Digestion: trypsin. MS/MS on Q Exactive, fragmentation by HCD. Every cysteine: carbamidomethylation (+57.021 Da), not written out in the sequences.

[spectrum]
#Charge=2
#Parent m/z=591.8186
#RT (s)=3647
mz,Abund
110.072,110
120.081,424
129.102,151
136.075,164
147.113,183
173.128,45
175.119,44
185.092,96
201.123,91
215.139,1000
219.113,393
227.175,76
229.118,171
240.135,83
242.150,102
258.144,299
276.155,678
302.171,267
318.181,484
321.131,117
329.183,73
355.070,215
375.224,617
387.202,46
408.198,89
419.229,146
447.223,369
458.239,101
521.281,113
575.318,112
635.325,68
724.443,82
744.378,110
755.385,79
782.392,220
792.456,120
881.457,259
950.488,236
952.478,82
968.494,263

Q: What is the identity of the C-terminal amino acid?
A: The residue is valine (V).

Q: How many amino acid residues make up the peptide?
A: Residue count: 11.

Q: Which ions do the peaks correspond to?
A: 215.139 (y(2) +PV), 302.171 (y(3) +S), 408.198 (b(4)), 521.281 (b(5) +I), 635.325 (b(6) +N), 782.392 (b(7) +F), 881.457 (b(8) +V), 968.494 (b(9) +S), 952.478 (y(9)-NH3), 950.488 (b(9)-H2O), 110.072 (H immonium), 120.081 (F immonium)

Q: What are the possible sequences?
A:
* NVHGINFVSPV | 0.99

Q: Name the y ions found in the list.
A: y2 and y3.

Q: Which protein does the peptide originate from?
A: Dipeptidyl peptidase 1 (CTSC, P53634), residues 239 to 249.

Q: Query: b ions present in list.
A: b4, b5, b6, b7, b8 and b9.

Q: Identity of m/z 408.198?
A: The annotation at m/z 408.198 is b(4), which stands for the first 4 residues (NVHG), charge 1+.